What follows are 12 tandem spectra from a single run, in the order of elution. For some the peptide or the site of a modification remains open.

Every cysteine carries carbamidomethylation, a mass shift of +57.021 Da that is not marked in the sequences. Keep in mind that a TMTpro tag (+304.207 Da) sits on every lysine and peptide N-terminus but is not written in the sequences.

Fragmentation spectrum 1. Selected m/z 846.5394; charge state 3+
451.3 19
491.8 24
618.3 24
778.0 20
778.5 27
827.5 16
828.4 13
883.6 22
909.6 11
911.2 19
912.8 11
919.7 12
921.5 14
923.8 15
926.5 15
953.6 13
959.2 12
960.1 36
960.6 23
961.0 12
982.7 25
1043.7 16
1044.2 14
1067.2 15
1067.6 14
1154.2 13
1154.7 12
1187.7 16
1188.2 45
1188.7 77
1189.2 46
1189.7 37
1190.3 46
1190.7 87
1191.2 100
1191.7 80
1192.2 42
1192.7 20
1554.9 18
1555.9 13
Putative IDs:
- VVDKFLEDVKK at M+1 (0.99)
Share of listed intensity explained: 23%
Bonds covered: 5 of 10
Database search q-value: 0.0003
Observed mass: 2536.596 Da (M+1 peak)
Order taken from the database: V2-D3, K4-D8
Fragment matches: 451.3 [y1], 883.6 [y2], 982.7 [y3], 491.8 [y3(2+)], 960.1 [y8(2+)], 1067.2 [y10(2+)], 618.3 [b3], 1554.9 [b8], 778.0 [b8(2+)], 827.5 [b9(2+)], 1043.7 [b10(2+)], 1555.9 [b8 iso1]

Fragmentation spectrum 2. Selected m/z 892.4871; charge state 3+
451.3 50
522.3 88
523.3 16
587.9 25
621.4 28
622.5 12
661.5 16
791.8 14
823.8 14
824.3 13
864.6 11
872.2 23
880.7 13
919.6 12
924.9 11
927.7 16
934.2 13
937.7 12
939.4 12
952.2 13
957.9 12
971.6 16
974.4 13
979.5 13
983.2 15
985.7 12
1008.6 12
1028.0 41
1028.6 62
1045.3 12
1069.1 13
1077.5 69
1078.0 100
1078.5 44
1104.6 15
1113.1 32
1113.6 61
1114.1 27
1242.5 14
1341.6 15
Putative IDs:
- TQGGSQ[Deamidated]TNYVLQTEELVAK (0.35)
- TQ[Deamidated]GGSQTNYVLQTEELVAK (0.30)
- TQGGSQTN[Deamidated]YVLQTEELVAK (0.20)
Observed mass: 2674.439 Da
Fragment matches (first sequence): 451.3 [y1], 522.3 [y2], 621.4 [y3], 1242.5 [b9], 1341.6 [b10], 791.8 [b12(2+)], 1028.0 [b16(2+)], 1078.0 [b17(2+)], 1113.1 [b18(2+)], 523.3 [y2 iso1], 622.5 [y3 iso1]

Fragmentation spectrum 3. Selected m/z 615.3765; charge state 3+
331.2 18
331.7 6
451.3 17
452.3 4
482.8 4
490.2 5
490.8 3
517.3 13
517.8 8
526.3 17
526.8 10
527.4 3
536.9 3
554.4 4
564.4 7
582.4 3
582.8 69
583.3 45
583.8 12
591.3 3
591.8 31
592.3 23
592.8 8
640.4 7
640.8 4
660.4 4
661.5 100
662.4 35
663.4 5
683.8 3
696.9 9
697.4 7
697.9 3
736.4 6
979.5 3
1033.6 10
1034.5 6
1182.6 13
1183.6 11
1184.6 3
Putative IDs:
- LVNIYGSMPLK at M+1 (0.85)
Share of listed intensity explained: 69%
Bonds covered: 6 of 10
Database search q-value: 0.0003
Observed mass: 1843.108 Da (M+1 peak)
Order taken from the database: L1-V2, N3-G6
Fragment matches: 451.3 [y1], 564.4 [y2], 661.5 [y3], 331.2 [y3(2+)], 517.3 [b2], 482.8 [b6(2+)], 526.3 [b7(2+)], 1182.6 [b8], 591.8 [b8(2+)], 640.4 [b9(2+)], 696.9 [b10(2+)], 1033.6 [b7-H2O], 582.8 [b8-H2O(2+)], 517.8 [b7-H2O(2+) or b7-NH3(2+)], 452.3 [y1 iso1], 662.4 [y3 iso1], 1183.6 [b8 iso1]

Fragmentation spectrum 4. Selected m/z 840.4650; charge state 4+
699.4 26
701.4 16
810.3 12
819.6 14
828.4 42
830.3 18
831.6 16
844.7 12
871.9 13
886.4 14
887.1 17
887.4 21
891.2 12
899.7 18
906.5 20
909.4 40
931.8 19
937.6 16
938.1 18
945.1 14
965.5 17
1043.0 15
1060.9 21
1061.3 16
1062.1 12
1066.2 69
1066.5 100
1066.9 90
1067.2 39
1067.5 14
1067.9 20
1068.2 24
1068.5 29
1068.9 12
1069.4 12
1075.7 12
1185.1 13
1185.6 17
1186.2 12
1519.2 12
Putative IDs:
- YVWLVYEQARPLKCDEPILSNR at M+1 (0.40)
Observed mass: 3357.831 Da (M+1 peak)
Fragment matches: 699.4 [y6], 828.4 [y7], 701.4 [y15(3+)], 831.6 [y18(3+)], 965.5 [b5], 887.4 [b16(3+)], 810.3 [y7-H2O]

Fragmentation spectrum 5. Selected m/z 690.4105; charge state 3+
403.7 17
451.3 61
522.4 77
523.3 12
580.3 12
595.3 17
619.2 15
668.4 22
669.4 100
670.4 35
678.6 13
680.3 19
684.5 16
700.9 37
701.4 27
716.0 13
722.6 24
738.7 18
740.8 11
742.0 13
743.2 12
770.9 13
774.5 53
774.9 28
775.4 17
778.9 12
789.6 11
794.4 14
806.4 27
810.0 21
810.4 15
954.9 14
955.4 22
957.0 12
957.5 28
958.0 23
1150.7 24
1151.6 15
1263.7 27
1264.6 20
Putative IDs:
- AGFLTIGADLHFAK (0.99)
Share of listed intensity explained: 57%
Bonds covered: 7 of 13
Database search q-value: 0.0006
Observed mass: 2068.210 Da
Specificity: one end was not made by the enzyme
Order taken from the database: A1-F3, L4-T5, I6-D9
Fragment matches: 451.3 [y1], 522.4 [y2], 669.4 [y3], 806.4 [y4], 580.3 [b3], 794.4 [b5], 1150.7 [b9], 1263.7 [b10], 700.9 [b11(2+)], 774.5 [b12(2+)], 810.0 [b13(2+) or y12-H2O(2+)], 684.5 [p-H2O(3+)], 523.3 [y2 iso1], 670.4 [y3 iso1], 1151.6 [b9 iso1], 1264.6 [b10 iso1]

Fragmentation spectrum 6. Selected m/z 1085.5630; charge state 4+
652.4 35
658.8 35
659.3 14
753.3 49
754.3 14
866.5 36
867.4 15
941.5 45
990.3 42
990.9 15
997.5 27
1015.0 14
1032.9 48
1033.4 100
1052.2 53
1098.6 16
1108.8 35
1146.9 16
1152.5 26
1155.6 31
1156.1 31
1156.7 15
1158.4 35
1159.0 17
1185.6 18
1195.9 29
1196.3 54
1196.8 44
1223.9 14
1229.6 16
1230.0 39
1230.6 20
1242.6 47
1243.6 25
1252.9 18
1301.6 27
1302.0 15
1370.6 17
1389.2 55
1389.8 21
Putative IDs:
- EHSLIKPYQGVGSSSMPLWDFQGSTMLTSQYVR at M+1 (0.65)
- EHSLIKPYQ[Deamidated]GVGSSSMPLWDFQGSTMLTSQYVR (0.10)
Observed mass: 4338.223 Da (M+1 peak)
Fragment matches (first sequence): 652.4 [y5], 753.3 [y6], 866.5 [y7], 997.5 [y8], 1098.6 [y9], 1185.6 [y10], 1242.6 [y11], 1370.6 [y12], 1015.0 [y17(2+)], 658.8 [b6(2+)], 1155.6 [b16(2+)], 941.5 [b20(3+)], 990.3 [b21(3+)], 1032.9 [b22(3+)], 1052.2 [b23(3+)], 1158.4 [b26(3+)], 1196.3 [b27(3+)], 1230.0 [b28(3+)], 1301.6 [b30(3+)], 1230.6 [y22-H2O(2+)], 1152.5 [y28(3+) or b26-H2O(3+)], 754.3 [y6 iso1], 867.4 [y7 iso1], 1243.6 [y11 iso1]

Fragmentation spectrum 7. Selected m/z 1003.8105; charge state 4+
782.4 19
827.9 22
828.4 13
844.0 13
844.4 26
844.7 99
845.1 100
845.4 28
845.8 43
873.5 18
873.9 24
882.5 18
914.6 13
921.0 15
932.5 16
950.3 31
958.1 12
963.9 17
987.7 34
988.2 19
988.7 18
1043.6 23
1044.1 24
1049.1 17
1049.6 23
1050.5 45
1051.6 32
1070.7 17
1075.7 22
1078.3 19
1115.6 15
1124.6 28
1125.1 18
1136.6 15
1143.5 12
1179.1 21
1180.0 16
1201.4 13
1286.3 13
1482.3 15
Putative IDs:
- GKSPDEVLESIYGLMEGKDPATTGATK at M+1 (0.80)
Observed mass: 4011.213 Da (M+1 peak)
Fragment matches: 882.5 [y6], 1050.5 [y8], 958.1 [y13(2+)], 1124.6 [y16(2+)], 1049.6 [b14(2+)], 1179.1 [b16(2+)], 988.2 [b19(3+)], 1075.7 [b5-H2O], 1051.6 [y8 iso1]

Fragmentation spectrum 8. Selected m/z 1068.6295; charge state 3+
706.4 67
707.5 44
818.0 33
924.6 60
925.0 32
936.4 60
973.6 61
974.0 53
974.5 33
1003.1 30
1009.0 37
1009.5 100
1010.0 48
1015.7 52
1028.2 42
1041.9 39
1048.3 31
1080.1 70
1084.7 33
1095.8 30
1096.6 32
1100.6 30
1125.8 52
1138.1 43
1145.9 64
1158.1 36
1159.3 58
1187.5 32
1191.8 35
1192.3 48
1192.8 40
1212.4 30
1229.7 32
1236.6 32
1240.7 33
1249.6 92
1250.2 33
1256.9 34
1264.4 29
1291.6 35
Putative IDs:
- FLKEIPGGALVLVASYDDPGTK at M+1 (0.70)
Observed mass: 3202.867 Da (M+1 peak)
Fragment matches: 706.4 [y4], 936.4 [y6], 973.6 [b13(2+)], 1009.5 [b14(2+)], 1191.8 [b17(2+)], 1249.6 [b18(2+)]

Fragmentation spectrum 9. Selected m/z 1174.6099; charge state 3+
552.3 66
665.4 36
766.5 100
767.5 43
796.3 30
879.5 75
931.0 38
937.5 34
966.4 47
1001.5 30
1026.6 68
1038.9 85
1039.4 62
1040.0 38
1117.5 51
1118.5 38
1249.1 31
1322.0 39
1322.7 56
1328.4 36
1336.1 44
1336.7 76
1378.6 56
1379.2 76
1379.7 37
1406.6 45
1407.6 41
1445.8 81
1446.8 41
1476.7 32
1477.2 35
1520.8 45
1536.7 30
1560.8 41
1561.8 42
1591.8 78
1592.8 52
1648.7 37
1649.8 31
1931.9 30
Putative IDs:
- HYGIGWVSMANAGPDTNGSQFFITLTK at M+1 (0.90)
Share of listed intensity explained: 64%
Bonds covered: 12 of 26
Observed mass: 3520.808 Da (M+1 peak)
Order taken from the database: H1-V7, S8-A10, P14-D15, T16-N17, G18-F21, T26-K27
Fragment matches: 552.3 [y2], 665.4 [y3], 766.5 [y4], 879.5 [y5], 1026.6 [y6], 1445.8 [y10], 937.5 [y14(2+)], 1001.5 [y16(2+)], 1117.5 [b7], 1406.6 [b10], 1520.8 [b11], 1591.8 [b12], 796.3 [b12(2+)], 1648.7 [b13], 931.0 [b15(2+)], 1038.9 [b17(2+)], 1322.0 [b22(2+)], 1378.6 [b23(2+)], 767.5 [y4 iso1], 1118.5 [b7 iso1], 1407.6 [b10 iso1], 1446.8 [y10 iso1], 1592.8 [b12 iso1], 1649.8 [b13 iso1]

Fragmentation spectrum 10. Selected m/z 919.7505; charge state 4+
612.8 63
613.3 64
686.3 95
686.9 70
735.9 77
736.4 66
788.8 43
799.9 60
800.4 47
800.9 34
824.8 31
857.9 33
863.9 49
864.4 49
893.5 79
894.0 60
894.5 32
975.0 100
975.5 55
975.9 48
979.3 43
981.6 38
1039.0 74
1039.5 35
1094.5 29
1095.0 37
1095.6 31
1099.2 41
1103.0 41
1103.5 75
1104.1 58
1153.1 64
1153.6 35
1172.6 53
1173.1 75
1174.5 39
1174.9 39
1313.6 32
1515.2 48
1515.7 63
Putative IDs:
- RADLTYAEFVQQYAFVRPVILQGLTDNSR at M+1 (0.75)
Observed mass: 3674.973 Da (M+1 peak)
Fragment matches: 857.9 [y15(2+)], 893.5 [y16(2+)], 975.0 [y17(2+)], 1039.0 [y18(2+)], 1103.5 [y19(2+)], 1153.1 [y20(2+)], 1515.2 [y26(2+)], 1095.6 [b7], 612.8 [b8(2+)], 799.9 [b11(2+)], 863.9 [b12(2+)], 1104.1 [b16(2+)], 735.9 [b10(2+) or y19(3+)]

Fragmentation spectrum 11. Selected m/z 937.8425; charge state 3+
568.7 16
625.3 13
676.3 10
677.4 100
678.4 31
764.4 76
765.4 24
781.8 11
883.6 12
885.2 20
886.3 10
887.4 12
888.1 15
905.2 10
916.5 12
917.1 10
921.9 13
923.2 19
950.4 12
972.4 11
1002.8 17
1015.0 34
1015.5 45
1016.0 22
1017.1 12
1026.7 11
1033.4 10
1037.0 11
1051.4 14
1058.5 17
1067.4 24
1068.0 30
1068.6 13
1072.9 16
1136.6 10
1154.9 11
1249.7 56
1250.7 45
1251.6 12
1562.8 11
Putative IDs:
- SAVSTSWLLPYSYTWSPEK at M+1 (0.90)
Share of listed intensity explained: 55%
Bonds covered: 6 of 18
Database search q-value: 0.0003
Observed mass: 2810.506 Da (M+1 peak)
Order taken from the database: S1-L8, P10-Y13, P17-K19
Fragment matches: 677.4 [y3], 764.4 [y4], 950.4 [y5], 1051.4 [y6], 781.8 [y10(2+)], 1136.6 [b8], 1249.7 [b9], 625.3 [b9(2+)], 1068.0 [b16(2+)], 1015.0 [b15-H2O(2+)], 1058.5 [b16-H2O(2+)], 678.4 [y3 iso1], 765.4 [y4 iso1], 1250.7 [b9 iso1]

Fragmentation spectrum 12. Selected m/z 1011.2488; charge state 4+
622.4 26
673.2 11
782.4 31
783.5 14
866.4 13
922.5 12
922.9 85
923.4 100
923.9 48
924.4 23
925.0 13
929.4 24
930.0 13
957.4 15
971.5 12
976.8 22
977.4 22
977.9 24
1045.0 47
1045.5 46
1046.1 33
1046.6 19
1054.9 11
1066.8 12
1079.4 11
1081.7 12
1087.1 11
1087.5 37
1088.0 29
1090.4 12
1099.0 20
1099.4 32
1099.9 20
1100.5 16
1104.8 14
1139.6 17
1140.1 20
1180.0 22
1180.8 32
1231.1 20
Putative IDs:
- DYKPTCMLNIPFPCN[Deamidated]FDDFQFCGNK (0.50)
- DYKPTCMLNIPFPCNFDDFQFCGNK at M+1 (0.25)
- DYKPTCMLNIPFPCNFDDFQ[Deamidated]FCGNK (0.10)
Observed mass: 4040.966 Da
Fragment matches (first sequence): 622.4 [y3], 782.4 [y4], 929.4 [y5], 977.4 [y13(2+)], 1099.4 [y15(2+)], 866.4 [b9(2+)], 923.4 [b10(2+)], 971.5 [b11(2+)], 1045.0 [b12(2+)], 1231.1 [b15(2+)], 783.5 [y4 iso1]

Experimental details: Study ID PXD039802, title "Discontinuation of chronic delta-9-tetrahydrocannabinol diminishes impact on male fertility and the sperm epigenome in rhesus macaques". Organism(s): Macaca mulatta. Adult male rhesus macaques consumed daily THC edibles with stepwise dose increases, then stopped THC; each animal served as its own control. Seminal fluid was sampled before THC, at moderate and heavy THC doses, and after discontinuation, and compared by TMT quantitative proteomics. Seminal fluid proteins digested on S-Trap micro with trypsin, labelled with TMTpro 18-plex in two plexes with pooled references; 2D reversed-phase fractionation (20 fractions), 140-min LC, Orbitrap Fusion SPS-MS3. The sample: run type: fraction series; material: seminal fluid; mixed conditions: pre-THC, moderate THC, heavy THC and post-discontinuation samples plus pooled reference. The protease used was trypsin. Instrument: Orbitrap Fusion. Fragment masses are of low resolution, good to about 0.5 m/z.